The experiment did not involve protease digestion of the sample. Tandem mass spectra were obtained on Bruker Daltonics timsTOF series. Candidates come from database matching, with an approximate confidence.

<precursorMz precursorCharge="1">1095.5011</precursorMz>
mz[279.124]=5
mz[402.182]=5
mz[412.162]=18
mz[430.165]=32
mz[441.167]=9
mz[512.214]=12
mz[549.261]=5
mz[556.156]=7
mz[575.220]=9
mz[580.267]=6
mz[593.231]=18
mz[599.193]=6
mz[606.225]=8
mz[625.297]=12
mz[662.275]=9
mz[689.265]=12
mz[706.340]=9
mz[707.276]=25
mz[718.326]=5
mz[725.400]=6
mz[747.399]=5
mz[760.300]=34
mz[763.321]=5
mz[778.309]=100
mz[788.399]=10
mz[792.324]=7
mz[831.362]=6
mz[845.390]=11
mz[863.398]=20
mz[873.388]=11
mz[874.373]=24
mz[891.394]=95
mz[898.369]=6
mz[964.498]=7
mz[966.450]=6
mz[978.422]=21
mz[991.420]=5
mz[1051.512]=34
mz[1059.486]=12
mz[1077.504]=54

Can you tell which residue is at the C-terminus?
Valine [V].

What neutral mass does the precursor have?
A neutral mass of 1094.494 Da follows from (m/z − 1.00728) × 1.

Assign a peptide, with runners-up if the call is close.
EHYYNAISV
Posterior probability: 0.99

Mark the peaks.
* 430.165 = b3
* 441.167 = int YYN
* 512.214 = int YYNA
* 575.220 = b4-H2O
* 593.231 = b4
* 689.265 = b5-H2O
* 707.276 = b5
* 760.300 = b6-H2O
* 778.309 = b6
* 863.398 = a7
* 873.388 = b7-H2O
* 874.373 = b7-NH3
* 891.394 = b7
* 966.450 = y8
* 978.422 = b8
* 1077.504 = prec-H2O

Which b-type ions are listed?
b3, b4, b5, b6, b7 and b8.